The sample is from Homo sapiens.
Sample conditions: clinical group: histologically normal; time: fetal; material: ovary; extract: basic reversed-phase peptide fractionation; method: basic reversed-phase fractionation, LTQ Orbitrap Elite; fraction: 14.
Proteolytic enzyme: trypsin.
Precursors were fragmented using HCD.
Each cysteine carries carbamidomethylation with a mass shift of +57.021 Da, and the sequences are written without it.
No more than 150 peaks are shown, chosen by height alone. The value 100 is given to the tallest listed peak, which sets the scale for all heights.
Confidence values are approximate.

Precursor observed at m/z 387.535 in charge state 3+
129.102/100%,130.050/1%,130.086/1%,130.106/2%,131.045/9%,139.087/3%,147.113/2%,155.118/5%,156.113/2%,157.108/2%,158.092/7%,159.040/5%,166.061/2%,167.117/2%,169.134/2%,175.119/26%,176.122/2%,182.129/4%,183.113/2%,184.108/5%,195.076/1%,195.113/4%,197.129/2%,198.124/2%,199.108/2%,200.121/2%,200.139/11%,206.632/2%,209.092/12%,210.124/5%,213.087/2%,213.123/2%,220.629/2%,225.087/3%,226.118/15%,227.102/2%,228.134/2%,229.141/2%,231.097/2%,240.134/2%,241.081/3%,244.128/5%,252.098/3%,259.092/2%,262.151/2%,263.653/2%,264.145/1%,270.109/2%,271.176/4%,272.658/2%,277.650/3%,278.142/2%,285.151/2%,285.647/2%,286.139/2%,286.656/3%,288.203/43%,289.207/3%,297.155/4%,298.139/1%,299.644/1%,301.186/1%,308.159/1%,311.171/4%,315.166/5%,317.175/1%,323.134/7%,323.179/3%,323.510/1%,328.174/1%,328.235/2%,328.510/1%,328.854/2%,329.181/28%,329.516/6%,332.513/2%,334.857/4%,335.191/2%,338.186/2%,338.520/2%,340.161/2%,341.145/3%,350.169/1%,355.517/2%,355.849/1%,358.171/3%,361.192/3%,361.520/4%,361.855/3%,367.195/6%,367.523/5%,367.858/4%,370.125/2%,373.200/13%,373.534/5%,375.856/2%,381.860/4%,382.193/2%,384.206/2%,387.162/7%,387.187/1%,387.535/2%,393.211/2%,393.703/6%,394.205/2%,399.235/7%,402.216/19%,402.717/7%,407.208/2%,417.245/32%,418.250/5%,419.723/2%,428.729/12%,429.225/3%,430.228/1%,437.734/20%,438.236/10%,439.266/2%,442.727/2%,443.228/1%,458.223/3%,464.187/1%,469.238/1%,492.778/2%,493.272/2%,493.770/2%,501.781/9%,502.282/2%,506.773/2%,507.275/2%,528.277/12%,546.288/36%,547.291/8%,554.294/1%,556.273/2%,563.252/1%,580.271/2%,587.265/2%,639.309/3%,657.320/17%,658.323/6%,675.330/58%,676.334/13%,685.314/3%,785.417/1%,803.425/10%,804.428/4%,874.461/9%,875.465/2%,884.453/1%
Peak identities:
175.119: y1 +R
288.203: y2 +L
417.245: y3 +E
546.288: y4 +E
675.330: y5 +E
803.425: y6 +K
402.216: y6^2
874.461: y7 +A
437.734: y7^2
501.781: y8^2 +K
334.857: y8^3
159.040: b1 +(carb)-D
358.171: b3 +KA
308.159: b5^2 +KE
157.108: y1-18
158.092: y1-17
271.176: y2-17
399.235: y3-18
200.121: y3-18^2
528.277: y4-18
657.320: y5-18
785.417: y6-18
393.211: y6-18^2
393.703: y6-17^2
428.729: y7-18^2
429.225: y7-17^2
492.778: y8-18^2
493.272: y8-17^2
270.109: b2-17
340.161: b3-18
341.145: b3-17
469.238: b4-17
299.644: b5-17^2
131.045: a1
381.860: p-17^3
387.535: p^3
200.139: internal KA
231.097: internal EE-28
241.081: internal EE-18
259.092: internal EE
311.171: internal AKE-18
328.235: internal KAK
329.181: internal AKE
387.187: internal KEE
458.223: internal AKEE
176.122: y1 13C
289.207: y2 13C
335.191: y8^3 13C
382.193: p-17^3 13C
394.205: y6-17^2 13C
402.717: y6^2 13C
418.250: y3 13C
438.236: y7^2 13C
493.770: y8-17^2 13C
502.282: y8^2 13C
547.291: y4 13C
658.323: y5-18 13C
676.334: y5 13C
804.428: y6 13C
875.465: y7 13C
Best candidate: (carb)-DKAKEEELR
Confidence: 99%
PTMs: carbamylation on the N-terminus
Calculated monoisotopic mass: 1159.5833 Da
Share of listed intensity explained: 59%
Precursor neutral mass: 1159.583 Da